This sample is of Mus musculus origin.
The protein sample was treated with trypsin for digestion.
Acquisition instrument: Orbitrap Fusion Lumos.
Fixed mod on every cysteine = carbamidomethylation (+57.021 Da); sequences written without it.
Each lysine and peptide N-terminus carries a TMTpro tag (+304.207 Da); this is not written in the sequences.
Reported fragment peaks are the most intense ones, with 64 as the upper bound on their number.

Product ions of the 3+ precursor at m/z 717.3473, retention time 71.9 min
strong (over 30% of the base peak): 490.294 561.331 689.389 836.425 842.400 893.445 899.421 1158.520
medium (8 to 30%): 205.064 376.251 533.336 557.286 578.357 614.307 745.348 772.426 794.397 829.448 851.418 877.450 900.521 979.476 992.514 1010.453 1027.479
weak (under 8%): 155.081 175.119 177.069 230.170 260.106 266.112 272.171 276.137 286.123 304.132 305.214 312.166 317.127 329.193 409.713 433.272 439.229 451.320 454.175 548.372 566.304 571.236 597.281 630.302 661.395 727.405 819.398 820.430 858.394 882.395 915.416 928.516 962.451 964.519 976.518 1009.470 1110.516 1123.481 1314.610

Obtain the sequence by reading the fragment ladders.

The precursor at m/z 717.3473 with charge 3+ has a neutral mass of 2149.020 Da.

From the C-terminus, the y series, with water plus one proton (19.018) as its origin:
y1 175.119: +156.101 = R
y2 272.171: +97.052 = P
y3 329.193: +57.022 = G
y5 557.286: +228.093 = a gap that may be D + L/I, or E + V, or M + P, or N + N (this step gives no order)
y6 614.307: +57.021 = G
y7 745.348: +131.041 = M
y8 842.400: +97.052 = P
y9 899.421: +57.021 = G
y10 1027.479: +128.058 = Q
y11 1158.520: +131.041 = M
y ion 1314.610: +156.090 = a gap that may be R, or G + V (this step gives no order)
Intact peptide (MH+) less the final y ion: 835.42 = an unassigned stretch

b series | from N-terminus | start H+ (1.007):
b1 376.251: +375.244 = A with the terminal +304.21
b2 433.272: +57.021 = G
b3 490.294: +57.022 = G
b4 561.331: +71.037 = A
b5 689.389: +128.058 = Q
b6 836.425: +147.036 = M(+15.99)
b7 893.445: +57.020 = G
b8 992.514: +99.069 = V

Putting the steps together: AGGAQM(+15.99)GVMQGPMG(228.093 Da)GPR. This is not a full sequence.

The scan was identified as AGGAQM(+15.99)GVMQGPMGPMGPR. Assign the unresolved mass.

PM accounts for the 228.093 gap (calc. 228.093).
Whole peptide: calculated 2149.023 Da, measured 2149.020.

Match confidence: 0.98
Labelled peaks:
internal GP: 155.081
y1: 175.119
internal M(+15.99)G-CO: 177.069
internal M(+15.99)G: 205.064
internal MQ: 260.106
y2: 272.171
internal GPM: 286.123
internal M(+15.99)GV: 304.132
intact tag: 305.214
y3-NH3: 312.166
internal MQG: 317.127
y3: 329.193
b1: 376.251
b2: 433.272
b3: 490.294
a4: 533.336
y5: 557.286
b4: 561.331
internal PMGPMG: 571.236
y6-NH3: 597.281
y6: 614.307
a5: 661.395
b5: 689.389
y7: 745.348
b6-CH4SO: 772.426
b6-NH3: 819.398
b7-CH4SO: 829.448
b6: 836.425
y8: 842.400
y9-NH3: 882.395
b7: 893.445
y9: 899.421
b8-CH4SO: 928.516
a8: 964.519
b8: 992.514
y10-NH3: 1010.453
y10: 1027.479
y11: 1158.520
y13: 1314.610